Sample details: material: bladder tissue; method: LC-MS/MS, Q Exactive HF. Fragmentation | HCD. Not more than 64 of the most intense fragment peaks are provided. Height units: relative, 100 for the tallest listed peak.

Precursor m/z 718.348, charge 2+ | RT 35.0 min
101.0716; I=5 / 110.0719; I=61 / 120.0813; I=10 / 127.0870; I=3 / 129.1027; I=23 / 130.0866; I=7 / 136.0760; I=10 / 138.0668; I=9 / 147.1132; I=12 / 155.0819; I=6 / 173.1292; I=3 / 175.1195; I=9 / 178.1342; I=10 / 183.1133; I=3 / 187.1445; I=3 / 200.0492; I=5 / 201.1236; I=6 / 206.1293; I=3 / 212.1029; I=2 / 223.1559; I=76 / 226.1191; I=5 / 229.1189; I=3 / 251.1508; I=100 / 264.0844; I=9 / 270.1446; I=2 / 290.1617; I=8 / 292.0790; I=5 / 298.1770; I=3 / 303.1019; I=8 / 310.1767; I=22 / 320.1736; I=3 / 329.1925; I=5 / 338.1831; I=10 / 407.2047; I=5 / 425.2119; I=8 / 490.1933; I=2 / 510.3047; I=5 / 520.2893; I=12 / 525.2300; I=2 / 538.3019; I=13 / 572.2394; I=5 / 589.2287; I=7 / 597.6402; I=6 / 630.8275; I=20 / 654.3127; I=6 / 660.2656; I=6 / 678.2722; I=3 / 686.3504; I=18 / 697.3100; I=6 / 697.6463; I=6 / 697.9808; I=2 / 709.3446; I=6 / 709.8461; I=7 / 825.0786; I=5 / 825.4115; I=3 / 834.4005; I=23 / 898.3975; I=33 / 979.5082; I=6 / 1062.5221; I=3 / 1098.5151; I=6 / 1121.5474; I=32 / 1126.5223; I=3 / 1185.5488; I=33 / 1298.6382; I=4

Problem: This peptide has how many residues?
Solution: Number of residues: 12.

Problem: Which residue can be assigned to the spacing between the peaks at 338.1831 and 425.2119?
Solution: The residue matching the gap of 87.0288 is serine (S), residue mass 87.0320.

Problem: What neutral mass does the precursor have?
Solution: Computed: 1434.681 Da. Method: (m/z − 1.00728) × 2.

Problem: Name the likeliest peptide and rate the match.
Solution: HLSSLPTQM(+15.99)DYK, 0.99

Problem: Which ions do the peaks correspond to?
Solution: [(101.0716, "imm(Q)"), (110.0719, "imm(H)"), (129.1027, "y1-H2O"), (130.0866, "y1-NH3"), (136.0760, "imm(Y)"), (147.1132, "y1"), (173.1292, "internal LS-CO"), (183.1133, "internal LS-H2O"), (201.1236, "internal LS"), (223.1559, "a2"), (251.1508, "b2"), (298.1770, "internal SLP"), (310.1767, "y2"), (320.1736, "b3-H2O"), (338.1831, "b3"), (407.2047, "b4-H2O"), (425.2119, "b4"), (510.3047, "a5"), (520.2893, "b5-H2O"), (538.3019, "b5"), (572.2394, "y4"), (589.2287, "internal PTQM(+15.99)D"), (686.3504, "parent-CH4SO²⁺"), (709.3446, "parent-H2O²⁺"), (709.8461, "parent-H2O²⁺ 13C"), (834.4005, "y7-CH4SO"), (898.3975, "y7"), (1062.5221, "b10-CH4SO"), (1098.5151, "y9"), (1121.5474, "y10-CH4SO"), (1126.5223, "b10"), (1185.5488, "y10"), (1298.6382, "y11")]

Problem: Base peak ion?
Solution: The annotation at m/z 251.1508 is b2, which stands for the first 2 residues (HL), charge 1+.

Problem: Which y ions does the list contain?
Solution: y1, y2, y4, y7, y9, y10 and y11.

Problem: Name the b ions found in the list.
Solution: b2, b3, b4, b5 and b10.

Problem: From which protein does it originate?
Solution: Signal peptidase complex subunit 1 (SPCS1, Q9Y6A9), residues 71 to 82.